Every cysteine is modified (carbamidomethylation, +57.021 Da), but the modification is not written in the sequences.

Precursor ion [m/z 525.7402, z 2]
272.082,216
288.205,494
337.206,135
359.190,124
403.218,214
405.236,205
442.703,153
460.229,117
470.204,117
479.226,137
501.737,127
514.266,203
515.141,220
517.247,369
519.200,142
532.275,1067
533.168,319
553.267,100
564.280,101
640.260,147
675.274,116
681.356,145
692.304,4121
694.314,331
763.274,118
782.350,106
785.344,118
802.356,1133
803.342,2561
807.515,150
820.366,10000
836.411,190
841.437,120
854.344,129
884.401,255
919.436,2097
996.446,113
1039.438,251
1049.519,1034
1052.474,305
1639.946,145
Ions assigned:
| m/z | ion |
|---|---|
| 288.205 | y2 |
| 532.275 | y4 |
| 692.304 | y5 |
| 820.366 | y6 |
| 919.436 | y7 |
| 519.200 | b4 |
| 763.274 | b6 |
| 514.266 | y4-H2O |
| 675.274 | y5-NH3 |
| 802.356 | y6-H2O |
| 803.342 | y6-NH3 |
| 533.168 | QCED internal |
Leading candidate: MVQCEDLR (near certain, 99%)
Formula: C41H71N13O15S2
Theoretical neutral mass: 1049.4634 Da
Share of listed intensity explained: 79%
Bonds covered: 5 of 7
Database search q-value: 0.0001
Precursor neutral mass: 1049.466 Da

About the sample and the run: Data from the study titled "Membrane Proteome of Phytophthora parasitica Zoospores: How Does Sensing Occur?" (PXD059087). The biological source of the sample is Phytophthora nicotianae. Sample details: material: zoospore flagella membrane fraction; time: zoospore stage; medium: V8 liquid medium, then 2% water agar for 7 days, zoospores released in water; extract: membrane-enriched (Mem-PER), SDS-PAGE gel band in-gel tryptic digest. The protease used was trypsin. Measured on timsTOF Pro.